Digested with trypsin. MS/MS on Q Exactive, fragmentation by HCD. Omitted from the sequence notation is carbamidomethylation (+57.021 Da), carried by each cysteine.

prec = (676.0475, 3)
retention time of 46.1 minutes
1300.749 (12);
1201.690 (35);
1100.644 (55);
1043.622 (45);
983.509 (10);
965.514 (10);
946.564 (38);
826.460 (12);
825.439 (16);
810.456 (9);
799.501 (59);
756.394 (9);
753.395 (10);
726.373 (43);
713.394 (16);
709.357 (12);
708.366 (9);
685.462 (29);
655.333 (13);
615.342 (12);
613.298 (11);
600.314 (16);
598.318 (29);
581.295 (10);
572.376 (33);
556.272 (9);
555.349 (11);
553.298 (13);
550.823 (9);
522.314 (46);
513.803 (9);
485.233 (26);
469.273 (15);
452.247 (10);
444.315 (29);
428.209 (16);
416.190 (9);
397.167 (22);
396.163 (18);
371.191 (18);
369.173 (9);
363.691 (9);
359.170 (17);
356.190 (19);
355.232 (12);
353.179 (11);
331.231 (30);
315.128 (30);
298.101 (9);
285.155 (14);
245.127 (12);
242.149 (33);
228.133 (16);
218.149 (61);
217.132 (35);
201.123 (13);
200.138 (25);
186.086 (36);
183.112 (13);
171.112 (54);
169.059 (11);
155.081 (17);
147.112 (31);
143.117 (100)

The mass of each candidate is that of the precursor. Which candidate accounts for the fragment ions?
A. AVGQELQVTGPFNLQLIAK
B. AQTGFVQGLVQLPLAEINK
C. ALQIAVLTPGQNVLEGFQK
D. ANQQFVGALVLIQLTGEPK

A

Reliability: 99%
Peak identities:
- 143.12: a2
- 218.15: y2
- 799.50: y7
- 1100.64: y10
- 171.11: b2
- 522.31: y9^2+
- 1043.62: y9
- 726.37: b7
- 946.56: y8
- 186.09: internal GQ
- 1201.69: y11
- 217.13: internal PF-CO
- 242.15: internal LQ
- 572.38: y5
- 147.11: y1
- 331.23: y3
- 315.13: internal GQE
- 685.46: y6
- 598.32: b6
- 444.32: y4
- 485.23: b5
- 200.14: a3
- 356.19: b4
- 371.19: internal QEL
- 359.17: internal PFN
- 155.08: internal GP
- 228.13: b3
- 600.31: internal PFNLQ
- 713.39: internal PFNLQL
- 428.21: internal GQEL
- 825.44: b8
- 469.27: internal NLQL
- 285.16: internal VGQ
- 201.12: y2-NH3
- 709.36: b7-NH3
- 245.13: internal PF
- 355.23: internal LQL
- 1300.75: y12
- 353.18: internal QEL-H2O
- 555.35: y5-NH3
- 581.30: b6-NH3
- 965.51: b10-H2O
- 983.51: b10
- 416.19: internal GPFN
- 513.80: y9-NH3^2+
- 550.82: y10^2+
- 708.37: b7-H2O